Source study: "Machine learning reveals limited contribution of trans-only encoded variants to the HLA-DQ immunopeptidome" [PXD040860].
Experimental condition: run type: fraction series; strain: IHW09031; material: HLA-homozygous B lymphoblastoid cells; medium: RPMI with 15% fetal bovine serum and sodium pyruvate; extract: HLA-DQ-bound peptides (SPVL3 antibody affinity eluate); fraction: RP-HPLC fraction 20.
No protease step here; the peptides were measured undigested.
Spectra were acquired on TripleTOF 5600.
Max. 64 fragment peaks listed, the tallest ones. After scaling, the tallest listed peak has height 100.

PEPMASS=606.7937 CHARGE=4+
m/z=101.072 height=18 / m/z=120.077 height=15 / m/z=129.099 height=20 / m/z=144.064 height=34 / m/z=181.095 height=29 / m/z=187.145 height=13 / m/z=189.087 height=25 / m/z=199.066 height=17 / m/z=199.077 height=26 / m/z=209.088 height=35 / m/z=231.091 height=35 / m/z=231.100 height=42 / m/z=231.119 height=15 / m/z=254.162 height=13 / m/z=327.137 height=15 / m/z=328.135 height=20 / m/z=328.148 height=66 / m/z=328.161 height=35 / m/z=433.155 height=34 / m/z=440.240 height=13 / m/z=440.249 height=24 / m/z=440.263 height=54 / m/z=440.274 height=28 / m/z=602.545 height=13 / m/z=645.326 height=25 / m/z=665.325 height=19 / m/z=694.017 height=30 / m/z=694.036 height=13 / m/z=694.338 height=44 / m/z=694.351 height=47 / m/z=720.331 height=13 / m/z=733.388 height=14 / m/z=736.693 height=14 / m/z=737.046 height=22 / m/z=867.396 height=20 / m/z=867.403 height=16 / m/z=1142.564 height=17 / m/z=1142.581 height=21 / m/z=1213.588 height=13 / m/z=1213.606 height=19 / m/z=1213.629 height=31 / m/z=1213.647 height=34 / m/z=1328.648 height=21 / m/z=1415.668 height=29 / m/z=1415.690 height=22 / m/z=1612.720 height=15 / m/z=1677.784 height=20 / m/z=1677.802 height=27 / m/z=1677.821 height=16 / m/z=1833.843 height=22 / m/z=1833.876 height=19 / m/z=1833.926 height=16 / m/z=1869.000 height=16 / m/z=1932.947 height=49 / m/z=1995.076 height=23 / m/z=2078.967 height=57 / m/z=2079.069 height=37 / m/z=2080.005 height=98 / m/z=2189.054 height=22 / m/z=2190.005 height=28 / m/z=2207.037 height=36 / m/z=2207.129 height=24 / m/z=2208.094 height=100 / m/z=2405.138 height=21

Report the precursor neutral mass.
Computed: 2423.146 Da. Method: (m/z − 1.00728) × 4.

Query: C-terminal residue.
Proline, symbol P.

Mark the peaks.
101.072  Imm-Q
189.087  a2
199.066  b2-H2O
327.137  b3-H2O
440.263  y4
602.545  parent-NH3⁴⁺
694.017  y18³⁺
694.351  y18³⁺ 13C
736.693  y19³⁺
1142.581  y10
1213.606  y11
1328.648  y12
1415.668  y13
1677.784  y15
1833.876  y16
1932.947  y17
2080.005  y18
2190.005  y19-H2O
2208.094  y19

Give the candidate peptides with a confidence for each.
DTQFVRFDSDAASQRMEPRAP (0.99)